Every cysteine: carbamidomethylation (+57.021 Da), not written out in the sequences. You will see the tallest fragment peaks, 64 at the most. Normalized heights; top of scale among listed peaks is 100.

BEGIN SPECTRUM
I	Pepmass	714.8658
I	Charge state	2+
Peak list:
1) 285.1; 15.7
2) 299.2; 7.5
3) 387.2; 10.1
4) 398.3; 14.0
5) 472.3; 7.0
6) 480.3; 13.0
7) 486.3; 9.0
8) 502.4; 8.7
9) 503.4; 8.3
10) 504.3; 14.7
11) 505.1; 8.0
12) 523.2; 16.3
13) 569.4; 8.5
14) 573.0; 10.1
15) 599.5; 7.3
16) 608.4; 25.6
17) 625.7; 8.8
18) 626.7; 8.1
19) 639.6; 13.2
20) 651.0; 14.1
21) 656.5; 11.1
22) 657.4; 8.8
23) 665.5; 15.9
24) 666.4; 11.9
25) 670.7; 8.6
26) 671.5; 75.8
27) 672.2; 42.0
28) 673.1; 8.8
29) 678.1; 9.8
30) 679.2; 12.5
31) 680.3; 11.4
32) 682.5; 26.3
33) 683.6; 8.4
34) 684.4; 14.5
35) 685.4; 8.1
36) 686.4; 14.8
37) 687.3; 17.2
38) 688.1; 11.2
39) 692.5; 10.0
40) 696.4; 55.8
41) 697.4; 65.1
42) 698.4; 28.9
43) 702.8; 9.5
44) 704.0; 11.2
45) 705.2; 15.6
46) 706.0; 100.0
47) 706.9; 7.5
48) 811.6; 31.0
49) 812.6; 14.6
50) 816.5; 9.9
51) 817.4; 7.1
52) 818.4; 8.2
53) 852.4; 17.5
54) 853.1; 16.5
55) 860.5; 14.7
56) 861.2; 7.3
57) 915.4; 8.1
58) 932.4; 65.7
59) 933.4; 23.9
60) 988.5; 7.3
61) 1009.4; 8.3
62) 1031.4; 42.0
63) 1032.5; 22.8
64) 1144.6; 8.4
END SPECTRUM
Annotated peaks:
y4	472.3
y6	687.3
y7	818.4
y8	932.4
y9	1031.4
y10	1144.6
y11++	608.4
y12++	665.5
b3	285.1
b4	398.3
y11-H2O++	599.5
b5-NH3	480.3
y10++ or y5	573.0
p-H2O++	706.0
y8 isotope	933.4
y9 isotope	1032.5
Rank 1: VNALVNMNTSHTK
P(correct): 0.99
Modified residues: none; Molecular formula: C59H101N19O20S; Theoretical neutral mass: 1427.7191 Da; Matched intensity: 34%; Bonds covered: 8 of 12; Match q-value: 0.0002; From protein: Clathrin light chain (CHLRE_03g155650v5, A8J7K1); Location: 193-205; Neutral mass: 1427.717 Da; Residues the ladder does not order: N8-T9, S10-K13

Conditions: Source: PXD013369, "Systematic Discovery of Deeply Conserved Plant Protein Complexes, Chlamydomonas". Taxonomy: Chlamydomonas reinhardtii. Sample conditions: run type: fraction series; strain: UTEX 2337 (cell wall-less); material: whole cells; extract: nuclear extract (CelLytic PN kit); method: size exclusion fractionation (BioSep-SEC-s4000), Orbitrap Fusion; fraction: 14. The peptides result from digestion with trypsin. Fragment m/z values are accurate only to about 0.5.